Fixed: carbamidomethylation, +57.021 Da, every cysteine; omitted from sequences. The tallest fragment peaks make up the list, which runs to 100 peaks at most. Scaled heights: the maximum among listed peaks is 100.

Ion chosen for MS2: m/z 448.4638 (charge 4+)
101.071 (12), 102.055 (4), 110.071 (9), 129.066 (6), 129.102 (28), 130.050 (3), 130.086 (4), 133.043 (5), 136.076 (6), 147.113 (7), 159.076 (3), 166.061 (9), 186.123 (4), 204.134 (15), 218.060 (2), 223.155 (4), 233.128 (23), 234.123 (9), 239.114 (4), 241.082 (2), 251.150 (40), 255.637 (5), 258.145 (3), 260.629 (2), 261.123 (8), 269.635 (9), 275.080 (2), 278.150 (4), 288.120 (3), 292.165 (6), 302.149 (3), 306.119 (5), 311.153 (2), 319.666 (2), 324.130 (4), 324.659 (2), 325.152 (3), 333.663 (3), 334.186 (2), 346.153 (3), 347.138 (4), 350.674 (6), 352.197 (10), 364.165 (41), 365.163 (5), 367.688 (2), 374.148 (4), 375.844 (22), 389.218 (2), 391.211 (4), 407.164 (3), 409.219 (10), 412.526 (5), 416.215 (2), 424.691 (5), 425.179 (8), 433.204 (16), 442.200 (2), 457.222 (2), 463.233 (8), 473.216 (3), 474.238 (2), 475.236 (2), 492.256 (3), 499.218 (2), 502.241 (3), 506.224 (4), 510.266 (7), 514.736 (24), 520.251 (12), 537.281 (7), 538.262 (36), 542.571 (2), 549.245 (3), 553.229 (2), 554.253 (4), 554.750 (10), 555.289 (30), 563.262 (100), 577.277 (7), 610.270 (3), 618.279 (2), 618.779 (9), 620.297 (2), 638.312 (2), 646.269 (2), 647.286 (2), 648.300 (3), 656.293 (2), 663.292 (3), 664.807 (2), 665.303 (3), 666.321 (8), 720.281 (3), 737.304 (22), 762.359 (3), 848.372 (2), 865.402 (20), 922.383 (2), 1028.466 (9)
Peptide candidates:
* IHTGEQPYKCNVCGK 90%
Error: +1.2 ppm
Cleavages seen: 13 of 14
Order not fixed by the main ion series: I1-H2
Peak identities: 563.26: y9++, 364.17: y3+, 251.15: b2+, 538.26: b5+, 129.10: y1-H2O+, 514.74: y8++, 233.13: int PY-CO, 737.30: y6+, 375.84: y9+++, 865.40: y7+, 433.20: y7++, 204.13: y2+, 101.07: Q immonium, 520.25: b5-H2O+, 352.20: b3+, 554.75: y9-NH3++, 409.22: b4+, 110.07: H immonium, 269.64: b5++, 1028.47: y8+, 618.78: y10-NH3++, 261.12: int PY, 666.32: b6+, 463.23: y4+, 425.18: int HTGE, 577.28: y5+, 510.27: a5+, 147.11: y1+, 136.08: Y immonium, 292.17: int YK, 424.69: y7-NH3++, 365.16: y3+ iso1, 133.04: C(cam) immonium, 239.11: int HT, 130.09: y1-NH3+, 391.21: b4-H2O+, 506.22: y8-NH3++, 374.15: int CNV, 223.16: a2+, 102.06: E immonium, 347.14: y3-NH3+, 186.12: y2-H2O+, 159.08: int TG, 346.15: y3-H2O+, 720.28: y6-NH3+, 762.36: int PYKCNV, 665.30: b11++ iso1, 325.15: b6-NH3++, 333.66: b6++, 288.12: int TGE, 502.24: int KCNV, 549.25: int PYKC, 663.29: int PYKCN, 848.37: y7-NH3+, 389.22: int PYK, 324.66: b6-H2O++, 656.29: b11-NH3++, 275.08: int CN, 664.81: b11++, 334.19: b3-H2O+, 260.63: b5-H2O++, 218.06: int CG

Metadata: Conditions of this sample: run type: standard; material: synthetic tryptic peptide pool. Acquired on Orbitrap Fusion ETD with HCD. The sample consists of synthetic peptides.